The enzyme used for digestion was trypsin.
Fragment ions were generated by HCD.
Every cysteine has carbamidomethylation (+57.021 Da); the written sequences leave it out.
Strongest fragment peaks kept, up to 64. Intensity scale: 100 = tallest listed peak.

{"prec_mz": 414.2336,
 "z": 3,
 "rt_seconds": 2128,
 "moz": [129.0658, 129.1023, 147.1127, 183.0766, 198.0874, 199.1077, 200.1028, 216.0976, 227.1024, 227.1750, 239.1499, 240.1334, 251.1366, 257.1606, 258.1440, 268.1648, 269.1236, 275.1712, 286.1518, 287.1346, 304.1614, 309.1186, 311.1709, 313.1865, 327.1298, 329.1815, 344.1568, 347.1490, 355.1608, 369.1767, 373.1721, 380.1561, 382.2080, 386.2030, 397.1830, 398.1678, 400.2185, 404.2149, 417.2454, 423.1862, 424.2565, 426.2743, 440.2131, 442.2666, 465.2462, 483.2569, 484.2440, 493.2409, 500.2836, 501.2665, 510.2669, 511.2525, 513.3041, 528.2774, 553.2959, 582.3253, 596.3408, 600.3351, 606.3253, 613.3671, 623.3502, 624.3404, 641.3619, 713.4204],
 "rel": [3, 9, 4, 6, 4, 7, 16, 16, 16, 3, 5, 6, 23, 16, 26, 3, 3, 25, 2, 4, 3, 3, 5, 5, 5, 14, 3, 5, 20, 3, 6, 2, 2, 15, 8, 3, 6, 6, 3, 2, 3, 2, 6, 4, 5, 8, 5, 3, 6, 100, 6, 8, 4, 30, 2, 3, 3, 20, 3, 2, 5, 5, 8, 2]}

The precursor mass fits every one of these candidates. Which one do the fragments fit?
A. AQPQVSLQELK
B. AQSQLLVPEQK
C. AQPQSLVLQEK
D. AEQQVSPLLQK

Choice B, AQSQLLVPEQK.

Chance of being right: 99%
Peak annotations:
y4 501.2665
b5 528.2774
y2-NH3 258.1440
y2 275.1712
y4^2+ 251.1366
int(PEQ) 355.1608
y5 600.3351
b2 200.1028
int(QS) 216.0976
y2-H2O 257.1606
int(PE) 227.1024
y3-H2O 386.2030
int(SQL) 329.1815
y1-H2O 129.1023
y4-H2O 483.2569
b4-H2O 397.1830
b6 641.3619
b5-NH3 511.2525
int(PE-CO) 199.1077
a5 500.2836
b5-H2O 510.2669
y3 404.2149
b2-NH3 183.0766
b6-NH3 624.3404
y4-NH3 484.2440
b6-H2O 623.3502
int(SQL-H2O) 311.1709
y1 147.1127
b3 287.1346
int(QS-H2O) 198.0874
int(SQLL) 442.2666
int(LL) 227.1750
int(QSQ) 344.1568
y5-H2O 582.3253
b4-NH3 398.1678
b3-H2O 269.1236
y6 713.4204
a6 613.3671